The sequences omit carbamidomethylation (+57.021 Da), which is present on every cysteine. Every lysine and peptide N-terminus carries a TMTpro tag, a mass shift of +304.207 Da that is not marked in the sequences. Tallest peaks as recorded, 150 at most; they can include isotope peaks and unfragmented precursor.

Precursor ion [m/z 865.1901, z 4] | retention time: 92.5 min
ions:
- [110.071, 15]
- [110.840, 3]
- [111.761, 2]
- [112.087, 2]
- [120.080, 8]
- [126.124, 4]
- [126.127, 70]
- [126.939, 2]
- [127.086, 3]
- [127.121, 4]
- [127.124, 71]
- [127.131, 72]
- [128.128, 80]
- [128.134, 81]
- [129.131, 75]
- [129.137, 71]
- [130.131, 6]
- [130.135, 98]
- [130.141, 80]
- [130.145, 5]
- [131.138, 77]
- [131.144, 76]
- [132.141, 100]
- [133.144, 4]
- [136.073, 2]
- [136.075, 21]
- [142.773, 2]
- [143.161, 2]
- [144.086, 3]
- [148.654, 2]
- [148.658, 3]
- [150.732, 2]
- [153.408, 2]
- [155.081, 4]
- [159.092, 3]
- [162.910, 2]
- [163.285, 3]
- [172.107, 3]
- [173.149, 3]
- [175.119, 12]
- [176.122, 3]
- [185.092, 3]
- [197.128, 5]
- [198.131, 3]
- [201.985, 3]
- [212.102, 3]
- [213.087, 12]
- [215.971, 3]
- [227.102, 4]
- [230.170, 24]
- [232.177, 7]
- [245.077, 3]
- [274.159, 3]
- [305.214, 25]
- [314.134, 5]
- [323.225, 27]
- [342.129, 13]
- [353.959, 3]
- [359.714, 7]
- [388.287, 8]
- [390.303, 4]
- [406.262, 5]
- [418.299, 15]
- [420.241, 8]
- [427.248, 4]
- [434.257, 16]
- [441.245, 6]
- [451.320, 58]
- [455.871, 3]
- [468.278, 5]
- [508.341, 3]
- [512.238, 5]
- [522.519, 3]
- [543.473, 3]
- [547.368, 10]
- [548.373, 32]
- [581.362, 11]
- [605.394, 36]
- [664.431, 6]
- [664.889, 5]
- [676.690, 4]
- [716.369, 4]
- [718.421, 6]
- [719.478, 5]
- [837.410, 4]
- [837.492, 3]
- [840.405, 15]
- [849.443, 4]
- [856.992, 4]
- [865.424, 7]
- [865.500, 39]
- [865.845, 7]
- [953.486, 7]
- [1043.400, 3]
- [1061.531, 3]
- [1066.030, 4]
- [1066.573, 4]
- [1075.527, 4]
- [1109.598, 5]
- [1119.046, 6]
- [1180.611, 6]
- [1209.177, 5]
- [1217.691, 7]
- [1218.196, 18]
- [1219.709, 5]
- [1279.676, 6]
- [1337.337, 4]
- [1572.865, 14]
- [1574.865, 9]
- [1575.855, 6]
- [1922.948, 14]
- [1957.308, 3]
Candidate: LYHYVEWRPMNEPESYPDEIGPK - fairly confident, 90%
Elemental formula: C147[13C]14H235N33[15N]4O45S | Monoisotopic mass: 3456.7310 Da | Mass error: +0.1 ppm | Explained intensity: 73% | Backbone bonds with an ion: 9 of 22 | Species: Mus musculus | Observed mass: 3456.731 Da
Ion assignments:
reporter 132.141
reporter 130.135
reporter 128.134
reporter 128.128
reporter 130.141
reporter 131.138
reporter 131.144
reporter 129.131
reporter 127.131
reporter 127.124
reporter 129.137
reporter 126.127
y1 451.320
y3 605.394
y2 548.373
tag ion 305.214
immonium Y 136.075
b1 418.299
immonium H 110.071
b12 1922.948
int. PDE 342.129
b2 581.362
b3^2 359.714
b4^2 441.245
reporter 130.131
b3 718.421
int. PES 314.134
b6 1109.598
reporter 130.145
int. PDEIG 512.238
a1 390.303
reporter 126.124
b14-18^2 1066.030
reporter 133.144
reporter 127.121
immonium W 159.092
immonium R-17 112.087
Likely co-fragmented peptide: EYQDLLNVK (2+, m/z 865.50): y3 664.431, b4 840.405, b5 953.486, b6 1066.573, b7 1180.611

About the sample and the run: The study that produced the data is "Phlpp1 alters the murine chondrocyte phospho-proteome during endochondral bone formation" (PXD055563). Sample origin: Mus musculus. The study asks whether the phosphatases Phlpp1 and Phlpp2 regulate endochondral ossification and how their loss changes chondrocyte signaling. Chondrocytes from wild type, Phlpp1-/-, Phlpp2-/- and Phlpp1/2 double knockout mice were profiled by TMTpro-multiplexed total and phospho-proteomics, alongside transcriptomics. Sample details: material: chondrocytes; extract: total protein (unenriched); fraction: 06. Digestion: trypsin. Acquisition instrument: Orbitrap Fusion Lumos.